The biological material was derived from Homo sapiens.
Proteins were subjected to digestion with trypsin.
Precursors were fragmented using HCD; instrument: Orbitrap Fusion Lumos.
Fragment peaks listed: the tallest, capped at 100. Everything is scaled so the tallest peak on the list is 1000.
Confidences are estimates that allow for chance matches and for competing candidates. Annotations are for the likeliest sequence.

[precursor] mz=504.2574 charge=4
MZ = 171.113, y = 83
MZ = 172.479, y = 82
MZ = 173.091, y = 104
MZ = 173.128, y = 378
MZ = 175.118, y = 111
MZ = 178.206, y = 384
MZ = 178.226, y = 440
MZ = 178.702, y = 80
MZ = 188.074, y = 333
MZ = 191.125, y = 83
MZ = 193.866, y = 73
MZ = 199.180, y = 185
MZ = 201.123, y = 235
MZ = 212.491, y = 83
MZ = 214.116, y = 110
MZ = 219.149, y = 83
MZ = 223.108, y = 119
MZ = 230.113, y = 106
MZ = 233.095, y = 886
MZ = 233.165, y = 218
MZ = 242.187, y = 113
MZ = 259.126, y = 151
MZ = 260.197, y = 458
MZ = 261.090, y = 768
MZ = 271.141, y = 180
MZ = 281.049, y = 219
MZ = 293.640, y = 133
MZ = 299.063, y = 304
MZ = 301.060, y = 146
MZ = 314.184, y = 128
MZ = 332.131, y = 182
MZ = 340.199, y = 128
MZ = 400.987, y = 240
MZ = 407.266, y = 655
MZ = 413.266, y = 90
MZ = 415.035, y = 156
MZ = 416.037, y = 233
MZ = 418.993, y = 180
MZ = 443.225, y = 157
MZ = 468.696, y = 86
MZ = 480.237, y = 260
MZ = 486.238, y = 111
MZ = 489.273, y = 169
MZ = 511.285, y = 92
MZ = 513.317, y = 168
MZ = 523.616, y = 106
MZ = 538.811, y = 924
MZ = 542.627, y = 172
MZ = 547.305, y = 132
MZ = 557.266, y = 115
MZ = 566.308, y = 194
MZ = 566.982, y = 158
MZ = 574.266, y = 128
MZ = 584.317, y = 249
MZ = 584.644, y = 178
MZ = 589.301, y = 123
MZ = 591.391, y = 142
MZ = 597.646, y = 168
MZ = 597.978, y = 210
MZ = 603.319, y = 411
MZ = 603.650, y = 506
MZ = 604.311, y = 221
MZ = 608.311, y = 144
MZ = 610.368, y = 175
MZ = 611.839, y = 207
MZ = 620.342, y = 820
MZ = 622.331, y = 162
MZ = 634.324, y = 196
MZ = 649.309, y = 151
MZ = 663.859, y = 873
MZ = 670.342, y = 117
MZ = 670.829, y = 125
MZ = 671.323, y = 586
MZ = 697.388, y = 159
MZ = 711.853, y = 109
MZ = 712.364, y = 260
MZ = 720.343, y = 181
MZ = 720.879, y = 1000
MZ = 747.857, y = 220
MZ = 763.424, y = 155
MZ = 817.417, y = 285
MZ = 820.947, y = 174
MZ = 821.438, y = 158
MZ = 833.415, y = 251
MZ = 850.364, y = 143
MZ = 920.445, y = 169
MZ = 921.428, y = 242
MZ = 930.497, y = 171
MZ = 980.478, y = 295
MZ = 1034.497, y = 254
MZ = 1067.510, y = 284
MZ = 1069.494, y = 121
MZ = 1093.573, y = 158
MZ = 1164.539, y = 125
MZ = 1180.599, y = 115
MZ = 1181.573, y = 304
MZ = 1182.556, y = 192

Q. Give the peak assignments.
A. a2+ = 233.095, y2-H2O+ = 242.187, y2+ = 260.197, b2+ = 261.090, b3+ = 332.131, y3+ = 407.266, int. EAK[GG] = 443.225, y8++ = 489.273, y9++ = 538.811, int. EAK[GG]N = 557.266, b4+ = 574.266, y5+ = 591.391, y10++ = 620.342, y11++ = 663.859, y12-NH3++ = 712.364, y12++ = 720.879, y7+ = 821.438

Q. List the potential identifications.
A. MEAK[GG]NSYVRDDAIFIK - 0.99